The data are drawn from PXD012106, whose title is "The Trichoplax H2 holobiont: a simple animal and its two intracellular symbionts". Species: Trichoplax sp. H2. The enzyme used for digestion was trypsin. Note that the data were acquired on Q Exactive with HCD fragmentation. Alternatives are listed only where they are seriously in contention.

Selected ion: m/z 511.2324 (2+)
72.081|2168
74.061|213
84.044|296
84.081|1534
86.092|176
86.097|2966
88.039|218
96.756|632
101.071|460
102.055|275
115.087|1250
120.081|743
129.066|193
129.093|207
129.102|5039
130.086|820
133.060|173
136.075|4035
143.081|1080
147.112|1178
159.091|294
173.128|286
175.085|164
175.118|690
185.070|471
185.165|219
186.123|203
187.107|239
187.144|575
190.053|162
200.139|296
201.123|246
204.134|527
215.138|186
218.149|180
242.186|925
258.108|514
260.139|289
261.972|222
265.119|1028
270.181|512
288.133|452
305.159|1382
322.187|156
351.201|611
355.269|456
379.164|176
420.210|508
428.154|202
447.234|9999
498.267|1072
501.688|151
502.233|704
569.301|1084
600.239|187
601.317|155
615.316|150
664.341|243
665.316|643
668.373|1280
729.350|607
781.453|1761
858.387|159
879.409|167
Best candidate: YENTYFGK
Chance of being right: 0.90
Also possible: none
PTMs: none
Chemical formula: C48H64N10O15
Monoisotopic mass: 1020.4553 Da
Error: -4.9 ppm
Share of listed intensity explained: 34%
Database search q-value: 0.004
Fragment ions: 147.112 (y1); 204.134 (y2); 351.201 (y3); 615.316 (y5); 729.350 (y6); 858.387 (y7); 129.102 (y1-H2O); 130.086 (y1-NH3); 186.123 (y2-H2O); 187.107 (y2-NH3); 265.119 (a2); 379.164 (a3); 502.233 (p-H2O++); 74.061 (imm(T)); 84.044 (imm(E-H2O)); 84.081 (imm(K-NH3)); 102.055 (imm(E)); 120.081 (imm(F)); 136.075 (imm(Y))
Probable second peptide in the scan: IKIVAPPER, charge 2, m/z 511.82; its peaks: 175.118 (y1); 242.186 (b2); 355.269 (b3); 498.267 (y4); 569.301 (y5); 668.373 (y6); 781.453 (y7)